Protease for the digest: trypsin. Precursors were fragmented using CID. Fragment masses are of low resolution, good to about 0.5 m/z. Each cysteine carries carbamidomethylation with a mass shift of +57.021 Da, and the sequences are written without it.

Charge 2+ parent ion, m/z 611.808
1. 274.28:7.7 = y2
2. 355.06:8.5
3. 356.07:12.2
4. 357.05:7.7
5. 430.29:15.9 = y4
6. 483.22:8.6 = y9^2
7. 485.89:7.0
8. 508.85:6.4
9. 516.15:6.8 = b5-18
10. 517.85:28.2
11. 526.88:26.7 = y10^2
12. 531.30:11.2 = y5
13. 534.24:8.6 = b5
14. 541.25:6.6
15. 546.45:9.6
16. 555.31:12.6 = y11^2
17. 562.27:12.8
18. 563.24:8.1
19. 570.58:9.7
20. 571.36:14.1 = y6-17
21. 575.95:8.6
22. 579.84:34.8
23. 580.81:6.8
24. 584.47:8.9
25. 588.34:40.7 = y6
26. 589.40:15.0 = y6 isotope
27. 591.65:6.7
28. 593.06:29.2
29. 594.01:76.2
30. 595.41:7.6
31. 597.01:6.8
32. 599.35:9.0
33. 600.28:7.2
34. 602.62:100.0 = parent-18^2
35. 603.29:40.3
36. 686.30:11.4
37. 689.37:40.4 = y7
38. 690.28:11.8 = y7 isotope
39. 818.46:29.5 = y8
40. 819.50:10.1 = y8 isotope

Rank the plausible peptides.
#1 LGSM[Oxidation]ETGTGVVR [99%]

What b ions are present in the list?
b5.

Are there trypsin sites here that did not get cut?
None were missed.

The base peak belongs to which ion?
m/z 602.62 is parent-18^2: the whole peptide after loss of water.

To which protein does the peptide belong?
tripeptidyl-peptidase II (CHLRE_16g675350v5, A0A2K3CVF8), residues 396 to 407.